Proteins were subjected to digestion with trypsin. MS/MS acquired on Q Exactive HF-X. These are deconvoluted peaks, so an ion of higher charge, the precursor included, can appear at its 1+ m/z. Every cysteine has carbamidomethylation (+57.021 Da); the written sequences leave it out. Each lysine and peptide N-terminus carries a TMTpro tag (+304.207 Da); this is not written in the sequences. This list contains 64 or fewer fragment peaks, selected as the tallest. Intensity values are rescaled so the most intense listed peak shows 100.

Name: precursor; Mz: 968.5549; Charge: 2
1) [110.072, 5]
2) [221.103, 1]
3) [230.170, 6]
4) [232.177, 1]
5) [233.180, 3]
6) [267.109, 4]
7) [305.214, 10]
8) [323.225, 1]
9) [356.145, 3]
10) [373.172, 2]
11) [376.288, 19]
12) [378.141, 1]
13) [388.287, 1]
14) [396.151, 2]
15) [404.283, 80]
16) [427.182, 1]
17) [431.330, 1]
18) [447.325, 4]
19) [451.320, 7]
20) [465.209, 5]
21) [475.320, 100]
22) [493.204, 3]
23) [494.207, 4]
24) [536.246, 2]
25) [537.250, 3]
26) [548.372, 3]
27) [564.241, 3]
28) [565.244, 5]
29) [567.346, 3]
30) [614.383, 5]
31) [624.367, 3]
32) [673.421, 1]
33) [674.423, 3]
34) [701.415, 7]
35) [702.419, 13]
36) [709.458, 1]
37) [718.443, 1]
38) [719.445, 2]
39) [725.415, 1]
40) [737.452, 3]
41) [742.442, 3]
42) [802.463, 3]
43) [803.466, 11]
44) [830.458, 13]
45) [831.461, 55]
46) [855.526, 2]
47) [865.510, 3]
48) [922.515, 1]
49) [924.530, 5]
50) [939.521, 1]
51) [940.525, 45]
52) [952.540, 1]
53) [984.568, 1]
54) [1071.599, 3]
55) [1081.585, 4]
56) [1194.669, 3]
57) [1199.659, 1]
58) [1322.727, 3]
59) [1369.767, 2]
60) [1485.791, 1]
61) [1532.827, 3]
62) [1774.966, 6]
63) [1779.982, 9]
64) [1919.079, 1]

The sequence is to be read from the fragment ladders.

Precursor m/z 968.5549 at 2+ works out to 1935.095 Da neutral mass.

y ions: C-terminus first, starting mass water plus a proton (19.018):
y1 451.320: +432.302 = K(+304.21)
y2 614.383: +163.063 = Y
y3 742.442: +128.059 = Q
y4 855.526: +113.084 = L/I
y5 984.568: +129.042 = E
y6 1071.599: +87.031 = S
y7 1199.659: +128.060 = Q
y9 1369.767: +170.108 = perhaps A + V, or G + L/I (order unknown)
y10 1532.827: +163.060 = Y
Mass difference, last y ion to MH+: 403.28 = V with the terminal +304.21

The b series is read from the N-terminus and starts from a proton (1.007):
b1 404.283: +403.276 = V with the terminal +304.21
b2 567.346: +163.063 = Y
b3 624.367: +57.021 = G
b4 737.452: +113.085 = L/I
b5 865.510: +128.058 = Q
b6 952.540: +87.030 = S
b7 1081.585: +129.045 = E
b8 1194.669: +113.084 = L/I
b9 1322.727: +128.058 = Q
b10 1485.791: +163.064 = Y
Last b ion to whole peptide (MH+, less water): 432.30 = K(+304.21)

Peptide matched to the spectrum: VYGLQSELQYK, computed mass 1935.096 Da. The masses do not tell L from I, so that choice is not read from the ladders.

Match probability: 99%
Peak identities: {"intact tag": 305.214, "a1": 376.288, "b1": 404.283, "y1": 451.320, "b2": 567.346, "y2": 614.383, "b3": 624.367, "a4": 709.458, "b4-H2O": 719.445, "y3-NH3": 725.415, "b4": 737.452, "y3": 742.442, "y4": 855.526, "b5": 865.510, "b6": 952.540, "y5": 984.568, "y6": 1071.599, "b7": 1081.585, "b8": 1194.669, "y7": 1199.659, "b9": 1322.727, "y9": 1369.767, "b10": 1485.791, "y10": 1532.827}